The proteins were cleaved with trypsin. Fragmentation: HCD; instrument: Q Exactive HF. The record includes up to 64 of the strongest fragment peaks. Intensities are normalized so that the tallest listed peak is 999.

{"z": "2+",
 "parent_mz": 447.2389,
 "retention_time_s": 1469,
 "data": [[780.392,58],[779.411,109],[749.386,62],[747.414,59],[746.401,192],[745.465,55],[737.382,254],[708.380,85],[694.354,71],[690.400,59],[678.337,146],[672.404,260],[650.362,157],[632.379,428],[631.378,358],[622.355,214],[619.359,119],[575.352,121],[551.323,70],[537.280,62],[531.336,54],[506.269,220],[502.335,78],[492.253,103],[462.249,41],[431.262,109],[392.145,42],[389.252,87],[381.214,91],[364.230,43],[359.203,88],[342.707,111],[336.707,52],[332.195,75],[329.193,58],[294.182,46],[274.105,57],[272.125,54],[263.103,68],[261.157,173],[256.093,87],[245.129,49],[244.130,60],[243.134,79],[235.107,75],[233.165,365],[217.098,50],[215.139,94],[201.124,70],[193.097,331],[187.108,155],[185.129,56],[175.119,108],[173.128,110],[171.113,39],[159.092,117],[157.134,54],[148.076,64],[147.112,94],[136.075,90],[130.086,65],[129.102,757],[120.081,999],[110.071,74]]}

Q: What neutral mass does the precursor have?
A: 892.463 Da, from (m/z − 1.00728) × 2.

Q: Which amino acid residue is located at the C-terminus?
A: R (arginine).

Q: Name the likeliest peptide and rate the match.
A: FDEILTR - 98%

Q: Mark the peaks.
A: F immonium at 120.081, y1 at 175.119, a2 at 235.107, b2 at 263.103, y3 at 389.252, b3 at 392.145, y4 at 502.335, y5 at 631.378, y6 at 746.401

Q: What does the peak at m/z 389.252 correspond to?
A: m/z 389.252 represents y3, namely the last 3 residues (LTR), charge 1+.

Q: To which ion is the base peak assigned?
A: Assignment for m/z 120.081: F immonium, i.e. the immonium ion of phenylalanine.

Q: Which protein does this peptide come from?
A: creatine kinase (F2P81_009281, A0A6A4SYS4), residues 1492 to 1498 (not unique: other genes encoding it, 1).

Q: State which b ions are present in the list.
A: b2 and b3.